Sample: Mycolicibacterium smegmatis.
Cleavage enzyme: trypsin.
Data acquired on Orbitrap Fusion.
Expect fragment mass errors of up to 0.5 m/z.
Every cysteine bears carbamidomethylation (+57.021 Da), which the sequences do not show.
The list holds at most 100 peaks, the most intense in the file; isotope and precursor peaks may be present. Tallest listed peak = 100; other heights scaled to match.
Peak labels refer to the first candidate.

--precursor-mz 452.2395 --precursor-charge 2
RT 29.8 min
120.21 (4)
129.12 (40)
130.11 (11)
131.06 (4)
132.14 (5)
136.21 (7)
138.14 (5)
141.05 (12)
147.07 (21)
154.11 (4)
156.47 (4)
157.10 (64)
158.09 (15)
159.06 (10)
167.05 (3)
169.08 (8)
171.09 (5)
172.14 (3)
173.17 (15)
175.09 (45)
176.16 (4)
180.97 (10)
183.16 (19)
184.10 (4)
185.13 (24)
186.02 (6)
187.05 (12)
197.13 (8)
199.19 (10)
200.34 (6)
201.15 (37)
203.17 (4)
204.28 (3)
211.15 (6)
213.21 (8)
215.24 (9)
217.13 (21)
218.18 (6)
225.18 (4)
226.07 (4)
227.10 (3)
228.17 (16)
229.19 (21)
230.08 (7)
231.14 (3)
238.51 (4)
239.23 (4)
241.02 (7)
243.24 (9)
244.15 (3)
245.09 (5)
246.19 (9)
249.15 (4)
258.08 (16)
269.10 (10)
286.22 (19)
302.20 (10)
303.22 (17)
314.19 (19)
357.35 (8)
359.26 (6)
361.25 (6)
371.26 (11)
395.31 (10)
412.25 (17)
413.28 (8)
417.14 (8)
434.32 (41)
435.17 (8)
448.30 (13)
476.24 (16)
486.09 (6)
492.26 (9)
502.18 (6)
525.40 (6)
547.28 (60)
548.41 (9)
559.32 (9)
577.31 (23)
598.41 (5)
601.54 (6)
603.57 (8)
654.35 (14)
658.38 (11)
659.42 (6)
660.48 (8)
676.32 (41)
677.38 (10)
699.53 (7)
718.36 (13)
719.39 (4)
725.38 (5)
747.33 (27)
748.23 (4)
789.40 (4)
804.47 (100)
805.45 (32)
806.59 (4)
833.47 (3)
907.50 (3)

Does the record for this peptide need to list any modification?
Negative.

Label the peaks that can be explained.
y1 175.09; y2 303.22; y3 434.32; y4 547.28; y5 676.32; y6 747.33; y7 804.47; b2 157.10; b3 228.17; y5-H2O 658.38; a2 129.12; y3 M+1 435.17; y4 M+1 548.41; y5 M+1 677.38; y6 M+1 748.23; y7 M+1 805.45

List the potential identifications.
VGAELMQR
Confidence: secure

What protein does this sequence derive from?
Aminopyrimidine aminohydrolase (MSMEG_3478, A0QXZ4), residues 165 to 172 (shared; other genes: 1).

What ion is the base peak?
You are looking at y7 at m/z 804.47, which corresponds to the last 7 residues (GAELMQR), charge 1+.

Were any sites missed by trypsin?
There are none.